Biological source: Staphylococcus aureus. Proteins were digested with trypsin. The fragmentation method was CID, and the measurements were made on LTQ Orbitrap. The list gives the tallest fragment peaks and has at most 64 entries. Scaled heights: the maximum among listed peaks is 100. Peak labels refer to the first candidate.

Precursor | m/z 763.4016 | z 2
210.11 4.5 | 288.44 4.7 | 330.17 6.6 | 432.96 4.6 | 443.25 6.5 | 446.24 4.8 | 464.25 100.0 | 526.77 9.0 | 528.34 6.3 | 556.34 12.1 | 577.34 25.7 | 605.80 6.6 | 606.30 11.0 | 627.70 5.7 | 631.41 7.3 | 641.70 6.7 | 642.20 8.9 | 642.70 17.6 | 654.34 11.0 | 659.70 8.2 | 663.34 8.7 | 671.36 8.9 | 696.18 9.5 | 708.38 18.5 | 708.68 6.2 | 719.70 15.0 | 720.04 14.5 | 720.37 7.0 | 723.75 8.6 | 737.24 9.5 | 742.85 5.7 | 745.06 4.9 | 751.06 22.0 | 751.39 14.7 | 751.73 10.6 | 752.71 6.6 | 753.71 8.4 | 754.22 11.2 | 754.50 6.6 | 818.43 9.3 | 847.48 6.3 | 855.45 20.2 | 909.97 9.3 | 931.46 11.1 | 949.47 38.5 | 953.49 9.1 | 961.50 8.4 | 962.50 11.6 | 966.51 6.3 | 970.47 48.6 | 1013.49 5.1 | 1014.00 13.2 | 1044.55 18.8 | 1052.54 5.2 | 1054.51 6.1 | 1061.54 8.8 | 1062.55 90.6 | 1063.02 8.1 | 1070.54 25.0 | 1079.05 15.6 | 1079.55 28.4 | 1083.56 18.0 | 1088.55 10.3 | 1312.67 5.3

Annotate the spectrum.
y(4): 464.25
b(9): 1062.55
y(8): 970.47
b(8): 949.47
y(5): 577.34
y(7): 855.45
b(9)-H2O: 1044.55
y(6): 708.38
y(9): 1083.56
b(5): 556.34
b(8)-H2O: 931.46
b(7): 818.43
b(6): 671.36
b(3): 330.17
b(4): 443.25
a(5): 528.34
y(4)-H2O: 446.24

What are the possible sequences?
LTDLLDFMIPGYK
Confidence in the match: confident, 99%
Runners-up: -

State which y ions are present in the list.
y4, y5, y6, y7, y8 and y9.

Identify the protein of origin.
Nucleotide-binding protein SAV0765 (SAV0765, P67108), residues 237 to 249.

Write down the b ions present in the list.
b3, b4, b5, b6, b7, b8 and b9.

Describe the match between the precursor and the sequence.
The theoretical m/z is 763.4022, which gives an error of -0.8 ppm.